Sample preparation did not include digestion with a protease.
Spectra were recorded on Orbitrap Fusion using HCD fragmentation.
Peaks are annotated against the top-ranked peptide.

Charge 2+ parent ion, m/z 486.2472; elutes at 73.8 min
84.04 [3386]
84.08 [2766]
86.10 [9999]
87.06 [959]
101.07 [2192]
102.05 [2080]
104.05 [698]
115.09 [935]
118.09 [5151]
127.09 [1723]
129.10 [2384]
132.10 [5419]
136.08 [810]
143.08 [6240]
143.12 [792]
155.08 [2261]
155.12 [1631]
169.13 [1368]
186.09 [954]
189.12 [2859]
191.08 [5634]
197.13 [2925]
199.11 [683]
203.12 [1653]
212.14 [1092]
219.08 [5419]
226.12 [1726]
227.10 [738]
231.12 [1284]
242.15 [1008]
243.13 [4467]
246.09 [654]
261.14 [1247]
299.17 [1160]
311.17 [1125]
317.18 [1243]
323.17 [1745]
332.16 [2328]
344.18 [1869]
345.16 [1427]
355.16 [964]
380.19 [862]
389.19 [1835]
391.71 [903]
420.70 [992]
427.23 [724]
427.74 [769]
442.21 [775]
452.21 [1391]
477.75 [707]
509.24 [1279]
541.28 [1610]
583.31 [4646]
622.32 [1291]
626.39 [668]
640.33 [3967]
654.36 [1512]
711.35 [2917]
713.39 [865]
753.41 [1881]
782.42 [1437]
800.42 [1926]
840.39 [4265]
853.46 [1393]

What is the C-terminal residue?
L/I (leucine or isoleucine).

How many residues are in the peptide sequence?
9 residues in total.

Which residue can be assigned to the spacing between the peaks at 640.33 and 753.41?
The interval measures 113.08 and matches leucine or isoleucine (L/I), residue mass 113.08.

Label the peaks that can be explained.
84.04: imm. E-H2O
86.10: imm. L/I
101.07: imm. Q
102.05: imm. E
104.05: imm. M
127.09: int(GP-CO)
132.10: y1
155.08: int(GP)
191.08: a2
219.08: b2
226.12: int(PQ)
243.13: y2-H2O
261.14: y2
323.17: int(PPQ)
332.16: b3
355.16: int(PQE)
380.19: int(GPPQ)
389.19: b4
452.21: int(PPQE)
583.31: y5
622.32: y6-H2O
640.33: y6
711.35: b7
753.41: y7
840.39: b8

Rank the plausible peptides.
SMLGPPQEL
Estimated confidence: 99%

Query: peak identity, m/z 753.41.
The m/z 753.41 peak is y7, meaning the last 7 residues (LGPPQEL), charge 1+.